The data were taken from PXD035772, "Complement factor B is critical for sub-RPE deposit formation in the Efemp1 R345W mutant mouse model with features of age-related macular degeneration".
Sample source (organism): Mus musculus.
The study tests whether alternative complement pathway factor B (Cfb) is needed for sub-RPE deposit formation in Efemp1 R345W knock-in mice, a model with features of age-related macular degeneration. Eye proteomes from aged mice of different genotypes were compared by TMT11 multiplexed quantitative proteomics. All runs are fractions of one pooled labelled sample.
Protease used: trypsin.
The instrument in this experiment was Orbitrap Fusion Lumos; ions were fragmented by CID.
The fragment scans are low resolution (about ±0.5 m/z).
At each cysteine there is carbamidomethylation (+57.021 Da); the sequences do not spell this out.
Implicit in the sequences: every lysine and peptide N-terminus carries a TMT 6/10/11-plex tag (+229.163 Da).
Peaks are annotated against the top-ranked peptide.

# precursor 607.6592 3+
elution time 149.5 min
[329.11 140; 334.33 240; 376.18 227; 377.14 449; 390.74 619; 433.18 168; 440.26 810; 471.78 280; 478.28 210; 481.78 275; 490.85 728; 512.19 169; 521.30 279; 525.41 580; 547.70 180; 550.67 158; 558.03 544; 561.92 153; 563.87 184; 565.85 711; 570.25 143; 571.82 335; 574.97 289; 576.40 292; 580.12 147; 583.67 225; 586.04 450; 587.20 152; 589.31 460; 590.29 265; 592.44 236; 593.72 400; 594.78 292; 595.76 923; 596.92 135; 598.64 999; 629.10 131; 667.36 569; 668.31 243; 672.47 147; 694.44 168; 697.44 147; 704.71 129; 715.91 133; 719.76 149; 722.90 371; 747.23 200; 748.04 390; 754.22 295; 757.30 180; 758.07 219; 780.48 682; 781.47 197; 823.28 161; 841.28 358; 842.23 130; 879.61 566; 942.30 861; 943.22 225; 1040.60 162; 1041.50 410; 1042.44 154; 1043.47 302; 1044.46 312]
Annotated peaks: 377.14 y3; 478.28 y4; 754.22 y6; 841.28 y7; 942.30 y8; 471.78 y8++; 1041.50 y9; 521.30 y9++; 667.36 b5; 780.48 b6; 879.61 b7; 440.26 b7++; 490.85 b8++; 672.47 b11++; 722.90 b12++; 481.78 b8-H2O++; 525.41 b9-H2O++; 668.31 b5 13C; 781.47 b6 13C; 842.23 y7 13C; 943.22 y8 13C; 1042.44 y9 13C
Peptide: GLPVALVTSM(ox)ETSDR
Confidence: 0.99
Calculated monoisotopic mass: 1819.9553 Da; Precursor error: +0.3 ppm; Intensity explained: 42%; Cleavages seen: 7 of 14; From protein: Retinal guanylyl cyclase 1 (Gucy2e, P52785); Species: Mus musculus; Order taken from the database: G1-A5, M10-E11, S13-R15